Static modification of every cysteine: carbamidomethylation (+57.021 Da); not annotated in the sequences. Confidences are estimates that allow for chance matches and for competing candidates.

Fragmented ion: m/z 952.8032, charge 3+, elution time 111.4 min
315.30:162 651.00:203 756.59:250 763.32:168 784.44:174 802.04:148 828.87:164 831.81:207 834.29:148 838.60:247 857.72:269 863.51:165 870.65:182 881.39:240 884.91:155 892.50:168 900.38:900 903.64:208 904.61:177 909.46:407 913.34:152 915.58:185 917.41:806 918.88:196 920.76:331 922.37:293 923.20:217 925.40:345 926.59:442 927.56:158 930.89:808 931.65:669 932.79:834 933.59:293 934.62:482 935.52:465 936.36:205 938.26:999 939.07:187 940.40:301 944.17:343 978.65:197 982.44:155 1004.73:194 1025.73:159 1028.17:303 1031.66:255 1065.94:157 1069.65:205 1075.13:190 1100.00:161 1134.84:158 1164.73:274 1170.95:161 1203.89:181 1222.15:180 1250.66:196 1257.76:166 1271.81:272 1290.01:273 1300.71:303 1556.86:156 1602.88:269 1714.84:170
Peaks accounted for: 315.30 -> y3 +PAK, 1004.73 -> y9, 1300.71 -> y12 +PQA, 651.00 -> y12 2+, 863.51 -> y16 2+, 920.76 -> y17 2+ +D, 978.65 -> y18 2+ +D, 1028.17 -> y19 2+ +V, 1257.76 -> y24 2+, 1556.86 -> b15, 926.59 -> b18 2+ +PQA, 1164.73 -> b22 2+, 1222.15 -> b23 2+ +D, 1271.81 -> b24 2+ +V, 915.58 -> y8-H2O, 784.44 -> b8-H2O
Suggested sequence: [Carbamyl]-NQGGDSSIVDDPSKLPQAAYQIDVPAK (75%)
Neutral mass: 2855.388 Da

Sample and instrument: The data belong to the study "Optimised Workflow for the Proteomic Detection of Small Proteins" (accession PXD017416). This one is from Bacillus subtilis subsp. subtilis str. 168. Sample conditions: strain: 168 trp+; material: cells; extract: Lys-C digest; method: LTQ Orbitrap Elite, CID. Fragmented using CID. Fragment masses are of low resolution, good to about 0.5 m/z.